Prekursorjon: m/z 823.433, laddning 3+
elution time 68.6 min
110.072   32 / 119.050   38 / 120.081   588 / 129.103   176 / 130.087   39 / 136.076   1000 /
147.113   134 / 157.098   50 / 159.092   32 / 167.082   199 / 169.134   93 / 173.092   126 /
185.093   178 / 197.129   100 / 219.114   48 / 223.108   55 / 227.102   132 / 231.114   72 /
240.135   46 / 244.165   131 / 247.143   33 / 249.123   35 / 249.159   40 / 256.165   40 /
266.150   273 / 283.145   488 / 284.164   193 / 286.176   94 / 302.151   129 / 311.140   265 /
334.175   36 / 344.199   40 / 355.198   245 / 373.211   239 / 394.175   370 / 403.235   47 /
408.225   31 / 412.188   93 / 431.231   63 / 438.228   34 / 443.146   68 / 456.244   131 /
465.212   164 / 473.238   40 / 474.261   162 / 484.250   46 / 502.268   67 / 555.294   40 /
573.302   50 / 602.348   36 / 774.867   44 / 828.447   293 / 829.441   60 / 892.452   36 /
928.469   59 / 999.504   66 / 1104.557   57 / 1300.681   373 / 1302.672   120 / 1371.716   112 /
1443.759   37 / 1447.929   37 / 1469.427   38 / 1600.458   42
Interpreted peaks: {"147.11": "y1 +K", "373.21": "y3 +PE", "474.26": "y4 +T", "602.35": "y5 +K", "828.45": "y7 +PE", "1104.56": "y9 +FE", "1300.68": "y11 +PV", "1371.72": "y12 +A", "311.14": "b2 +YF", "412.19": "b3 +T", "129.10": "y1-H2O", "130.09": "y1-NH3", "355.20": "y3-H2O", "456.24": "y4-H2O", "928.47": "y17-NH3(2+)", "394.18": "b3-H2O", "465.21": "b4-H2O", "283.15": "a2", "157.10": "internal-PS-CO", "167.08": "internal-PS-H2O", "169.13": "internal-PV-CO", "173.09": "internal-TA", "185.09": "internal-PS", "197.13": "internal-PV", "219.11": "internal-FA", "227.10": "internal-EP", "231.11": "internal-FT-H2O", "240.14": "internal-AAP", "247.14": "internal-VF", "249.12": "internal-FT", "286.18": "internal-TAI", "334.18": "internal-SVF", "344.20": "internal-PVF", "431.23": "internal-PSVF", "473.24": "internal-PVFE", "502.27": "internal-PSVFA", "573.30": "internal-PSVFAA", "120.08": "imm(F)", "136.08": "imm(Y)"}
Ranked matches:
- YFTAIPSVFAAPVFEPEKTPEK	fairly confident
Molecular formula: C119H174N24O33
Bond coverage: 10 of 21
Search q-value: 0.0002
Neutral mass: 2467.277 Da
Residues the ladder does not order: Y1-F2, A4-A10, P12-V13, F14-E15, P16-E17, P20-E21

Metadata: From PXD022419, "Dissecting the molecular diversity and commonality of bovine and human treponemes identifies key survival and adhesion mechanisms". Sample conditions: material: cell pellet. Enzyme used for proteolysis: trypsin. Data acquired on Q Exactive.